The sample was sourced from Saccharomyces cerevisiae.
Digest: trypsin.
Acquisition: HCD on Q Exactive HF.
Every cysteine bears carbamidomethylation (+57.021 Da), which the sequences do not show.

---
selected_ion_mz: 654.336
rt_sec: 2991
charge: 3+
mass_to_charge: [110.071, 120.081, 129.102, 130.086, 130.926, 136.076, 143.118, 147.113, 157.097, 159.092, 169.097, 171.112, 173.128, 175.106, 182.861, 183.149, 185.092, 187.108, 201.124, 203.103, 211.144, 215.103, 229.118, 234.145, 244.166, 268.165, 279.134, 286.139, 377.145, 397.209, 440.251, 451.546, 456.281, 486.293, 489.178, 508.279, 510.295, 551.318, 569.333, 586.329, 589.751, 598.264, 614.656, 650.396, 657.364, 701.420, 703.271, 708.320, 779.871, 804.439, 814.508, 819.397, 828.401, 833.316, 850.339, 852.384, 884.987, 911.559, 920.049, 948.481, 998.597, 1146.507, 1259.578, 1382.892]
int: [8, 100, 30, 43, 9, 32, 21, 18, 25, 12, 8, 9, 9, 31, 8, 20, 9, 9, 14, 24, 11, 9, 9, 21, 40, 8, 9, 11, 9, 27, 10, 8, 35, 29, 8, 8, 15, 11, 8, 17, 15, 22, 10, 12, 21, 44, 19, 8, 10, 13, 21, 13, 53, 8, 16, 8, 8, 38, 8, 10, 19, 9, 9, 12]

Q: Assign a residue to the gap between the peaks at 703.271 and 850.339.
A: The distance between the peaks is 147.068, which fits the residue mass of phenylalanine (F), 147.068.

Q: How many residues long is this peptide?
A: 18 amino acid residues.

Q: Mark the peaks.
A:
147.113: y1
244.166: y2
701.420: y7
814.508: y8
911.559: y9
456.281: y9 2+
998.597: y10
215.103: b2
703.271: b6
850.339: b7
129.102: y1-H2O
130.086: y1-NH3
833.316: b7-NH3
187.108: a2
268.165: int. PLG
377.145: int. NDF
489.178: int. DMQN
569.333: int. PLGSLT
120.081: immonium F

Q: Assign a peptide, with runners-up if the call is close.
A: VDMQNDFISPLGSLTVPK (probable)

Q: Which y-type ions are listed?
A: y1, y2, y7, y8, y9 and y10.

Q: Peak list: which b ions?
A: b2, b6 and b7.

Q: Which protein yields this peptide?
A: Nicotinamidase (PNC1, P53184), residues 7 to 24.